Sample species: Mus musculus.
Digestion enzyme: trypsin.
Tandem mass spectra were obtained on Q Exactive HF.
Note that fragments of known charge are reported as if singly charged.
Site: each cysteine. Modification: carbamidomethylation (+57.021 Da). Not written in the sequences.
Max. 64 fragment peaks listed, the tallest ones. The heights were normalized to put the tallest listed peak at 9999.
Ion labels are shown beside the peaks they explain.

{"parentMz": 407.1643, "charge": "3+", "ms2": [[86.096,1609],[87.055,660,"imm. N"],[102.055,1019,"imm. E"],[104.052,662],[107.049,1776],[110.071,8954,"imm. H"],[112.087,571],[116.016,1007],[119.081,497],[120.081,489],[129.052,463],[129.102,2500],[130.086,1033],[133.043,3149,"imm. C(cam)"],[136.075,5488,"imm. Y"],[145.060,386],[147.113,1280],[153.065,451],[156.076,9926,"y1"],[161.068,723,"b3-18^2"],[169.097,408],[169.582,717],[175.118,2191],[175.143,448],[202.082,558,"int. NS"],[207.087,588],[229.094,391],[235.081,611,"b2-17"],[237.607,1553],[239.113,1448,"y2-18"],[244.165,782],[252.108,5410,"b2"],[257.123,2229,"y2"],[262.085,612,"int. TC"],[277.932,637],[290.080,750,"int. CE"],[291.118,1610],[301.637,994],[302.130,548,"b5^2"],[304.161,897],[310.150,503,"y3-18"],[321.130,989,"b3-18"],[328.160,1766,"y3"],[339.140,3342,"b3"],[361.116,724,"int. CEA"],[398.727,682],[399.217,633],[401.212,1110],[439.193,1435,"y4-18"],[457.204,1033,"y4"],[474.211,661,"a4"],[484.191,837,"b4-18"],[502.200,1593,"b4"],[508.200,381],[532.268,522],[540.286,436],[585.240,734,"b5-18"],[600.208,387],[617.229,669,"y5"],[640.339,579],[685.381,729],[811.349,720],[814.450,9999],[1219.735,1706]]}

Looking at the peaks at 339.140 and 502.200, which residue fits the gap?
Gap of 163.060 observed, consistent with residue mass 163.063 for tyrosine (Y).

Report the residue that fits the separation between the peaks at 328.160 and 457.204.
The two peaks differ by 129.044; this matches glutamate (E), residue mass 129.043.

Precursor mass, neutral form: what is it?
That works out to 1218.471 Da: (m/z − 1.00728) × 3.

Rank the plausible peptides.
  HNSYTCEATH [near certain]

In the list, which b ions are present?
b2, b3, b4 and b5.

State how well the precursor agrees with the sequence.
The theoretical m/z is 407.1647, which gives an error of -1.1 ppm.

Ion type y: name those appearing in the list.
y1, y2, y3, y4 and y5.

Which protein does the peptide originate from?
Immunoglobulin kappa constant (Igkc, P01837), residues 82 to 91 (shared; other genes: 13).